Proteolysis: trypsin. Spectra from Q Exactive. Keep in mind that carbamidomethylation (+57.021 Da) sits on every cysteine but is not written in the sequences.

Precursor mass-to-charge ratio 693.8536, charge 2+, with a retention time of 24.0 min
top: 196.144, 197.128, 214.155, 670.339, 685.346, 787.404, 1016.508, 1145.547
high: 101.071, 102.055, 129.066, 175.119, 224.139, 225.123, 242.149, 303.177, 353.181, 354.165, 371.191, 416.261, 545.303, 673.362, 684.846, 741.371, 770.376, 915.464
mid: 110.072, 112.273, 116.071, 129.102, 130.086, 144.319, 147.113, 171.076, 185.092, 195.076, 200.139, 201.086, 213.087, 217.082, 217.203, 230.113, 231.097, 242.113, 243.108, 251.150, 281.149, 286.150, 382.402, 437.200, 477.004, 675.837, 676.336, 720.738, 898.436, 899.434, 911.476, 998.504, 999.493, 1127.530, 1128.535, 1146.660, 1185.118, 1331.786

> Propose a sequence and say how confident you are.
QLETQNQELQR, 99%

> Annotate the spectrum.
787.40,y_6
1016.51,y_8
1145.55,y_9
214.16,a_2
915.46,y_7
684.85,parent-H2O(2+)
102.06,imm E
224.14,b_2-H2O
225.12,b_2-NH3
175.12,y_1
416.26,y_3
242.15,b_2
101.07,a_1
673.36,y_5
353.18,b_3-H2O
770.38,y_6-NH3
303.18,y_2
545.30,y_4
354.17,b_3-NH3
371.19,b_3
230.11,internal TQ
231.10,internal ET
998.50,y_8-H2O
999.49,y_8-NH3
1128.54,y_9-NH3
898.44,y_7-NH3
286.15,y_2-NH3
213.09,internal ET-H2O
243.11,internal QN

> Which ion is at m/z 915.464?
The peak at m/z 915.464 belongs to y_7, i.e. the last 7 residues (QNQELQR), charge 1+.

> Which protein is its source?
GRIP and coiled-coil domain containing 2 (GCC2, A0A671X7U7), residues 1041 to 1051.

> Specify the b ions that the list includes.
b2 and b3.